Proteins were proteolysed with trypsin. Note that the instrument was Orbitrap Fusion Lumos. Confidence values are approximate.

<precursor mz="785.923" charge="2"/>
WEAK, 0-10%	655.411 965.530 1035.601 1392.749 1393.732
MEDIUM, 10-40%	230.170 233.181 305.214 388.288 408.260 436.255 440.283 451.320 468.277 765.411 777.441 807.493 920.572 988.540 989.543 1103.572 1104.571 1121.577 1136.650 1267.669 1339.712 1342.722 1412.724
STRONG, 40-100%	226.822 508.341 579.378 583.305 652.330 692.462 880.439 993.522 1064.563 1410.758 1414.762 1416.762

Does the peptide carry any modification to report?
The answer is yes: a TMTpro tag on the N-terminus, deamidation on N2 and a TMTpro tag on K8.

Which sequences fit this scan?
(tmtpro)-YN(deam)GEFFGK(tmtpro)
Estimated confidence: 99%

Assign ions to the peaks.
305.21 [whole tag], 440.28 [a1], 451.32 [y1], 468.28 [b1], 508.34 [y2], 583.31 [b2], 655.41 [y3], 988.54 [y6], 1103.57 [y7], 1104.57 [y7 isotope]

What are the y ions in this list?
y1, y2, y3, y6 and y7.